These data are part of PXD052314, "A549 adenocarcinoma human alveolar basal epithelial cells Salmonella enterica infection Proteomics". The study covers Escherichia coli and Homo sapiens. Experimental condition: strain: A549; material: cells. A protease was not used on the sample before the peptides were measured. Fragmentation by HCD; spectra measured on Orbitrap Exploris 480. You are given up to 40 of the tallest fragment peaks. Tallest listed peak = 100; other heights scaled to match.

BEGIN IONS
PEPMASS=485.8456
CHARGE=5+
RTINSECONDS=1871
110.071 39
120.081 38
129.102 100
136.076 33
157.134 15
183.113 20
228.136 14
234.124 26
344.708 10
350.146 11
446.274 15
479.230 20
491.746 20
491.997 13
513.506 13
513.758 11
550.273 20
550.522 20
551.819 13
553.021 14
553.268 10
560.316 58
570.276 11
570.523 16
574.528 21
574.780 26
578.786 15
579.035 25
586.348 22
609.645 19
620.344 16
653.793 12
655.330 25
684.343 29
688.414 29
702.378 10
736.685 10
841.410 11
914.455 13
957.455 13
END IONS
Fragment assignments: 110.071 imm. H, 120.081 imm. F, 136.076 imm. Y, 228.136 b2, 344.708 y6²⁺, 446.274 y4, 551.819 y10²⁺, 560.316 y5, 609.645 y16³⁺, 620.344 y11²⁺, 653.793 b11-NH3²⁺, 655.330 y17³⁺, 684.343 y18³⁺, 688.414 y6
ID: LNFSHGTHEYHAETIKNVRTA (good)
Modified residues: none
Theoretical neutral mass: 2424.1935 Da
Mass error: -0.8 ppm
Intensity explained: 41%
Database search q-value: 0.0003
Protein match: Pyruvate kinase PKM (PKM, P14618)
Location: 74-94
Precursor neutral mass: 2424.192 Da
Order not fixed by the main ion series: L1-N2, G6-Y10, A12-I15, V18-A21